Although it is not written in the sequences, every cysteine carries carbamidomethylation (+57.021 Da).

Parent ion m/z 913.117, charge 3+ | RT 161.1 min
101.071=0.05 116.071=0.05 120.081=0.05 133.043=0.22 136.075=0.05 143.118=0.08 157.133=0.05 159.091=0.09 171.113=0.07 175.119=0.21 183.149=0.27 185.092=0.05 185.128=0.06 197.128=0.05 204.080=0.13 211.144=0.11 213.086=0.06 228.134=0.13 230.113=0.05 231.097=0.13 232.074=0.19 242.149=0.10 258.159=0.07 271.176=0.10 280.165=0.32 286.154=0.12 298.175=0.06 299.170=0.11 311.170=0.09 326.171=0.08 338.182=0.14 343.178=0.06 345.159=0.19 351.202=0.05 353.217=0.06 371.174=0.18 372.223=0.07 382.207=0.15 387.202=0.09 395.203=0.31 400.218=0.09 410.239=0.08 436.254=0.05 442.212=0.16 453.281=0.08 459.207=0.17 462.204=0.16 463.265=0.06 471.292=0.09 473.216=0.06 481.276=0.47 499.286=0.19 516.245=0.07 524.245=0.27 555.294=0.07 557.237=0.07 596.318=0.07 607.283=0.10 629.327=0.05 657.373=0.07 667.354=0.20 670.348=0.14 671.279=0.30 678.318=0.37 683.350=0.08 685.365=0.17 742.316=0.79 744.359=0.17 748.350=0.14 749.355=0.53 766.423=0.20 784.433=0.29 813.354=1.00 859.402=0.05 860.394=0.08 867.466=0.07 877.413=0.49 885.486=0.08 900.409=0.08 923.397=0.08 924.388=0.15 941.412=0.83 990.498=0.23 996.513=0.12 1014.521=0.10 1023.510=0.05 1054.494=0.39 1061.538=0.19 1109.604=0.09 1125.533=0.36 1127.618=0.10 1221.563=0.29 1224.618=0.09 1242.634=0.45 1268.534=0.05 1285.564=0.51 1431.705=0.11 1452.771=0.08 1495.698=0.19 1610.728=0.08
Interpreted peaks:
y1 +R 175.119
y2 +Y 338.182
y3 +G 395.203
y4 +E 524.245
y5 +M(ox) 671.279
y6 +A 742.316
y7 +A 813.354
y8 +Q 941.412
y9 +L 1054.494
y10 +A 1125.533
y11 +C 1285.564
y13 +PI 1495.698
y13^2 748.350
y14 +D 1610.728
b2 +GL 171.113
b3 +G 228.134
b4 +A 299.170
b5 +T 400.218
b6 +V 499.286
b7 +W 685.365
b8 +V 784.433
b9 +T 885.486
b10 +E 1014.521
b12 +ID 1242.634
b14 +PI 1452.771
y5-64 607.283
y6-64 678.318
y7-64 749.355
y8-64 877.413
y8-18 923.397
y8-17 924.388
y8-18^2 462.204
y9-64 990.498
y10-64 1061.538
y11-64 1221.563
y11-17 1268.534
y13-64 1431.705
b5-18 382.207
b6-18 481.276
b7-18 667.354
b8-18 766.423
b9-18 867.466
b10-18 996.513
b11-18 1109.604
b12-18 1224.618
a2 143.118
a4 271.176
a5 372.223
a6 471.292
a7 657.373
int AL-28 157.133
int PI-28 183.149
int DP-28 185.092
int AL 185.128
int CA-28 204.080
int PI 211.144
int DP 213.086
int GAT 230.113
int TE 231.097
int CA 232.074
int LQ 242.149
int VW-28 258.159
int VW 286.154
int IDP 326.171
int ICA 345.159
int PIC 371.174
int TVW 387.202
int PICA 442.212
int TEID 459.207
int CALQ 473.216
int WVTE 516.245
int PICAL 555.294
int PICALQ 683.350
immonium Q 101.071
immonium C(cam) 133.043
immonium Y 136.075
immonium W 159.091
Peptide matches:
  GLGATVWVTEIDPICALQAAM(ox)EGYR	firm
Mods: oxidation on M21 | Share of listed intensity explained: 88% | Bonds covered: 22 of 24 | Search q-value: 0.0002 | Neutral mass: 2736.329 Da | Stretches of unproven order: G1-L2, P13-I14

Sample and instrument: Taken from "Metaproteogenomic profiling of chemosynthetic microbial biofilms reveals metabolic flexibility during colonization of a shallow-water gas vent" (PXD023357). Conditions of this sample: organism: microbial mat metagenome (Epsilon- and Gammaproteobacteria); material: filamentous microbial biofilm; setting: shallow-water marine gas vent, about 3 m depth; extract: total protein, Laemmli buffer and urea, in-gel trypsin digest; method: label-free nanoLC-MS/MS, C18, Q Exactive HF, data-dependent acquisition. The digestion used trypsin.